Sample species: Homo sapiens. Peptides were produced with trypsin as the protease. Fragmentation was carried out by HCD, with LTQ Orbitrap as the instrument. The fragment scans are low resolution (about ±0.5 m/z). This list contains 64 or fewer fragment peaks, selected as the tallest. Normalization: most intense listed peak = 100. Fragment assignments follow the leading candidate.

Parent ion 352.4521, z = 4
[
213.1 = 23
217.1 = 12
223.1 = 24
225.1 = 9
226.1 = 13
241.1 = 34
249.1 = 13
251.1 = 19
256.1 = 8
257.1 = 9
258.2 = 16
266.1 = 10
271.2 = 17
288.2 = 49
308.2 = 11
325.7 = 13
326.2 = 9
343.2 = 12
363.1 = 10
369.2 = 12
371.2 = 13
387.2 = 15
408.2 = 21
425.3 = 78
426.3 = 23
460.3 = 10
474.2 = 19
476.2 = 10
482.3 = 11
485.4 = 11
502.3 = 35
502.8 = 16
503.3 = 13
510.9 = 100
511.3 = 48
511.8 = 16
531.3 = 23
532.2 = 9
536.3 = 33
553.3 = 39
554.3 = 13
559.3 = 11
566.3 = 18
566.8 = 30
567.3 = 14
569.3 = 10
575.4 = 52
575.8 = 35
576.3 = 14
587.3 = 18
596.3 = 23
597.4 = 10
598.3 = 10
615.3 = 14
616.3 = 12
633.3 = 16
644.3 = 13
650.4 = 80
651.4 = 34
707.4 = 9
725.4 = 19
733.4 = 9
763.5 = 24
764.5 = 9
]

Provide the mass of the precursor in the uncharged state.
By the relation M = (m/z − 1.00728) × 4, M is 1405.779 Da.

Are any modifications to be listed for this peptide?
Modifications to report: none.

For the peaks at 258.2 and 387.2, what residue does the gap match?
With a residue mass of 129.0, glutamate (E) matches the gap of 129.0.

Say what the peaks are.
288.2 -> y2, 425.3 -> y3, 553.3 -> y4, 650.4 -> y5, 763.5 -> y6, 460.3 -> y7++, 510.9 -> y8++, 575.4 -> y9++, 258.2 -> b3, 387.2 -> b4, 644.3 -> b6, 271.2 -> y2-NH3, 408.2 -> y3-NH3, 536.3 -> y4-NH3, 633.3 -> y5-NH3, 369.2 -> b4-H2O, 426.3 -> y3 M+1, 554.3 -> y4 M+1, 651.4 -> y5 M+1, 764.5 -> y6 M+1

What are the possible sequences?
LGSETRLPQHIR
Confidence: firm, 99%

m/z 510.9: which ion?
You are looking at y8++ at m/z 510.9, which corresponds to the last 8 residues (TRLPQHIR), charge 2+.

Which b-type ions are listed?
b3, b4 and b6.